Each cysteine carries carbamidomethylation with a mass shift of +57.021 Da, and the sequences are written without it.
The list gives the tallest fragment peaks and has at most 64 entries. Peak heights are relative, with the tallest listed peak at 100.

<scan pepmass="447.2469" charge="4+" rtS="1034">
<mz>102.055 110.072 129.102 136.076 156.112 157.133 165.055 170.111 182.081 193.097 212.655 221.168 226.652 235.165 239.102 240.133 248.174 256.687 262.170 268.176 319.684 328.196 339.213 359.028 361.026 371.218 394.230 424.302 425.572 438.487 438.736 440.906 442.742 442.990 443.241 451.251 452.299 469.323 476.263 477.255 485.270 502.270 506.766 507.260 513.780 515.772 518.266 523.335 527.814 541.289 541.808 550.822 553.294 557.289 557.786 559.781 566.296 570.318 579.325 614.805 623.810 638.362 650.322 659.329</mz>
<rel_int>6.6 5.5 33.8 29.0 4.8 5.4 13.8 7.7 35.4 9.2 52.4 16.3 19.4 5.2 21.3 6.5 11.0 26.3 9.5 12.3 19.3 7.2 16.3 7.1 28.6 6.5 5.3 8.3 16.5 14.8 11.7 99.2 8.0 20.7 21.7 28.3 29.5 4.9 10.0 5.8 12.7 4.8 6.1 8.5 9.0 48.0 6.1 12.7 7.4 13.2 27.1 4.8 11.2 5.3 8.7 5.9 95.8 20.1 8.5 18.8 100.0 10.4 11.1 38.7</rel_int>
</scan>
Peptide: KRALADTENLRQRSQ 99%
Molecular formula: C72H128N28O25; Calculated mass: 1784.9605 Da; Error: -1.1 ppm; Matched intensity: 50%; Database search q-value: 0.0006; Species: Homo sapiens; Measured neutral mass: 1784.958 Da; Order not shown by the fragments: R2-L4, L10-R11, Q12-Q15
Assignments: 102.055: immonium E | 170.111: b(3)-NH3^2+ | 226.652: b(4)-NH3^2+ | 235.165: b(4)^2+ | 262.170: b(5)-NH3^2+ | 268.176: b(2)-NH3 | 319.684: b(6)-NH3^2+ | 328.196: b(6)^2+ | 339.213: b(3)-NH3 | 394.230: y(6)^2+ | 442.742: precursor-H2O^4+ | 442.990: precursor-NH3^4+ | 443.241: b(8)^2+ | 451.251: y(7)^2+ | 452.299: b(4)-NH3 | 469.323: b(4) | 506.766: y(8)-H2O^2+ | 507.260: y(8)-NH3^2+ | 515.772: y(8)^2+ | 518.266: y(4) | 523.335: b(5)-NH3 | 553.294: y(14)^3+ | 557.289: y(9)-H2O^2+ | 557.786: y(9)-NH3^2+ | 566.296: y(9)^2+ | 614.805: y(10)-H2O^2+ | 623.810: y(10)^2+ | 638.362: b(6)-NH3 | 650.322: y(11)-H2O^2+ | 659.329: y(11)^2+

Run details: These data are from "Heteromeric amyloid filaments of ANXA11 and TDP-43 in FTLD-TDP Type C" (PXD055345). Source species: Homo sapiens. Sample details: material: prefrontal cortex, sarkosyl-insoluble filament extract; clinical group: FTLD-TDP type C; extract: sarkosyl-insoluble, chymotrypsin digest; fraction: 4. Protease used: chymotrypsin. The peptide ions were fragmented by HCD; the mass spectrometer was Q Exactive Plus.